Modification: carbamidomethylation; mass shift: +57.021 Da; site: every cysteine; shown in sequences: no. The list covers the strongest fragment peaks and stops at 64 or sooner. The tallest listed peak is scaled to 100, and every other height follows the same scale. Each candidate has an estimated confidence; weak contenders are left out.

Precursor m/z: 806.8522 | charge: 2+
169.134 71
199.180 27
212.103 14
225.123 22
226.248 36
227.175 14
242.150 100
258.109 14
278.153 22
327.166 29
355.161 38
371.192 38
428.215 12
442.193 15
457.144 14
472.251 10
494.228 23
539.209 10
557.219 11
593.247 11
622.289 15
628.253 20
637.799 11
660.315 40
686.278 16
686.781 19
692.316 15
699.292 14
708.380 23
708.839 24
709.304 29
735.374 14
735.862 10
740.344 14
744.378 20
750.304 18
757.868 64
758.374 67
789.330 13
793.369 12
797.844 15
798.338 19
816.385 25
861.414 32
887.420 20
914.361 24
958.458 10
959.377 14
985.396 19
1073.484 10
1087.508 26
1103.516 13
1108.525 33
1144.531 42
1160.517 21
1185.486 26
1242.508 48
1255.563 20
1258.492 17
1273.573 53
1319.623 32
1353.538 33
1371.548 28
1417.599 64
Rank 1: IQEGPEGS[Phospho]LQSEMK - 99%
Modifications: phosphorylation on S8; Formula: C63H106N17O28PS; Precursor mass error: +2.9 ppm; Intensity explained: 50%
Labelled peaks: 225.12 -> b2-NH3, 242.15 -> b2, 258.11 -> int. QE, 278.15 -> y2, 371.19 -> b3, 428.22 -> b4, 494.23 -> y4, 593.25 -> y10^2, 622.29 -> y5, 686.28 -> y12^2, 686.78 -> y12^2+i, 735.37 -> y6, 750.30 -> y13^2, 757.87 -> parent-H3PO4^2, 758.37 -> parent-H3PO4^2+i, 797.84 -> parent-H2O^2, 798.34 -> parent-NH3^2, 861.41 -> y8-H3PO4, 1087.51 -> y10-H3PO4, 1108.53 -> b11-H3PO4, 1144.53 -> y11-H3PO4, 1185.49 -> y10, 1242.51 -> y11, 1273.57 -> y12-H3PO4, 1353.54 -> y12-H2O, 1371.55 -> y12

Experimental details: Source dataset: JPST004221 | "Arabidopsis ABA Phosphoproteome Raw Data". The analysed material came from Arabidopsis thaliana. Experimental condition: strain: Col-0; genotype: wild type; material: root; treatment: abscisic acid (ABA); dose: 50 µM; time: 0 min; extract: phosphopeptide enrichment (HAMMOC). The digest was prepared with trypsin. Setup: Q Exactive, HCD.